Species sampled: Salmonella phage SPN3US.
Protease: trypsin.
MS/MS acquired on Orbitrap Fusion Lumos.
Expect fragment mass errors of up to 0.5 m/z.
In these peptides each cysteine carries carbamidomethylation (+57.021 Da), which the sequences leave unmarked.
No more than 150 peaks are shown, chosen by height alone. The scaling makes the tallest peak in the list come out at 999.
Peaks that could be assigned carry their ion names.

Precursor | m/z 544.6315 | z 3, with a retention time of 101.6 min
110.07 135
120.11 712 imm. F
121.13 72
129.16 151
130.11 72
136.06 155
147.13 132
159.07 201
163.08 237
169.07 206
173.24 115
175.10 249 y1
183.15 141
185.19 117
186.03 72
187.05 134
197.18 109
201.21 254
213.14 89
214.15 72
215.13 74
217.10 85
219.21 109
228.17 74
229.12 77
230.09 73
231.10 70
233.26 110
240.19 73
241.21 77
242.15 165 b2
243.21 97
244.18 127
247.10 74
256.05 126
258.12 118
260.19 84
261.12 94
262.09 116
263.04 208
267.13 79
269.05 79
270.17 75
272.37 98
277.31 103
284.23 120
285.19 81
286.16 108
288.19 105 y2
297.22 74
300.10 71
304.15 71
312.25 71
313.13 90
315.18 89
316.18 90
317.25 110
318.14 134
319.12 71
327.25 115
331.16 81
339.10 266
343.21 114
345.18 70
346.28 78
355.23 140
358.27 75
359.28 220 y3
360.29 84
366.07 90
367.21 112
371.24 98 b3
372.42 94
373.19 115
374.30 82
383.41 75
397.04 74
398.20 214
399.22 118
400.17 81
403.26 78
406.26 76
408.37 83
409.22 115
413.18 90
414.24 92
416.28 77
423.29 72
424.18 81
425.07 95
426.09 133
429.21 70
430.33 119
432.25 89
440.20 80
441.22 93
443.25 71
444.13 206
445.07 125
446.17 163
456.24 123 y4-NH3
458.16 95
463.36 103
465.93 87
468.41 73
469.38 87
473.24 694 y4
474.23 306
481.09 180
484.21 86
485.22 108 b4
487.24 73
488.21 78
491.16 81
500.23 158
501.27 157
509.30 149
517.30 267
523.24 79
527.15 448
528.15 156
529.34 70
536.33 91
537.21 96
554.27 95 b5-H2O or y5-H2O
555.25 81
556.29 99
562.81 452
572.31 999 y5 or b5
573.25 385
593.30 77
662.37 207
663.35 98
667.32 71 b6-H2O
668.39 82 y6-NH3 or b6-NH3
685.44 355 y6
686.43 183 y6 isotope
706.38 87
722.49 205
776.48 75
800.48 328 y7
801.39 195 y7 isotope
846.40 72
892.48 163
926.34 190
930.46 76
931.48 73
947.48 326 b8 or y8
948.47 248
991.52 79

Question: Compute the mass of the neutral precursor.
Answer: A neutral mass of 1630.873 Da follows from (m/z − 1.00728) × 3.

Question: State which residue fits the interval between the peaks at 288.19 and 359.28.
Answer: For a gap of 71.09, the match is alanine (A), with residue mass 71.04.

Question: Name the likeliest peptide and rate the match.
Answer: LQENSLFDIVNAIR - 0.99

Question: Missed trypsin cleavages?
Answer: No missed cleavages.

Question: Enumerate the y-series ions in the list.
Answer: y1, y2, y3, y4, y6 and y7.